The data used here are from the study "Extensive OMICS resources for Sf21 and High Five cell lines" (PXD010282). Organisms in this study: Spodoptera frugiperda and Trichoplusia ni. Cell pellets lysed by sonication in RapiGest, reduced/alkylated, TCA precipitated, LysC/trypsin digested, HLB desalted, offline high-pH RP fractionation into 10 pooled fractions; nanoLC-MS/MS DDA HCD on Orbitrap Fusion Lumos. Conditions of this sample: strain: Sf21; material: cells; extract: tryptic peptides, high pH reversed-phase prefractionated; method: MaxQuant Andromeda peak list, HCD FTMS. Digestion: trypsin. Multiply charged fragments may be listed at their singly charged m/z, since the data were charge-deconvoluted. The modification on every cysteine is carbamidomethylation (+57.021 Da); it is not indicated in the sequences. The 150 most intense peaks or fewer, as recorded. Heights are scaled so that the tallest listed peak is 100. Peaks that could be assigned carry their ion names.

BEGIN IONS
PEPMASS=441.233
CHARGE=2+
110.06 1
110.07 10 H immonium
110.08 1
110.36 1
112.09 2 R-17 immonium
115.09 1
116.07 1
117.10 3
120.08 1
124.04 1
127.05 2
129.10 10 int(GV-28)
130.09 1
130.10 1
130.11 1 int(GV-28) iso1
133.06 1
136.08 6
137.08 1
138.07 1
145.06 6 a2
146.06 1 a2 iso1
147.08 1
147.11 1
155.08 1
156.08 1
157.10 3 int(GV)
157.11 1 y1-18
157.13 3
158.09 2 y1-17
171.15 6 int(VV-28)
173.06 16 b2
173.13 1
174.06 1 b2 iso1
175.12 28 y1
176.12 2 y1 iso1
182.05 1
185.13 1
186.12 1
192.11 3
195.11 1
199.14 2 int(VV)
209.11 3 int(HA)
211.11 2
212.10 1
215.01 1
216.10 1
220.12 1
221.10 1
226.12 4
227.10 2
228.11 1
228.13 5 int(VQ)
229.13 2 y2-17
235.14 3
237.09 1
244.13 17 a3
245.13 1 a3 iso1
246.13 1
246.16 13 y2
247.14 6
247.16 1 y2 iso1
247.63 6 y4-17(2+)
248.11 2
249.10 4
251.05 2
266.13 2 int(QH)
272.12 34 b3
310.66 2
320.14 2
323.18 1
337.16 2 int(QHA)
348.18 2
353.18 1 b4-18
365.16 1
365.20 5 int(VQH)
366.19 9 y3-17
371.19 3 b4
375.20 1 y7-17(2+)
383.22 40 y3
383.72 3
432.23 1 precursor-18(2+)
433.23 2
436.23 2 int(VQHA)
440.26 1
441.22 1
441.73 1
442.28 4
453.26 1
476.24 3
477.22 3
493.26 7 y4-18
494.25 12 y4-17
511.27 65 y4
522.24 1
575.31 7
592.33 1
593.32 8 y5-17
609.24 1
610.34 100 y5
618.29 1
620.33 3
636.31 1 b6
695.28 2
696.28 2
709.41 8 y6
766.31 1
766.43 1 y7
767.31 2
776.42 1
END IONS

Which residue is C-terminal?
Arginine, written R.

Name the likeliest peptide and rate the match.
DGVVQHAR [very strong, 99%]

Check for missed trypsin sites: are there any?
No, none.

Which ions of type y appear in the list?
y1, y2, y3, y4, y5, y6 and y7.

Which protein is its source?
3-hydroxyisobutyrate dehydrogenase (LOC118264573, A0A9R0CXU1, Spodoptera frugiperda), residues 99 to 106 (other genes whose proteins hold it: 1).

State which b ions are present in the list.
b2, b3, b4 and b6.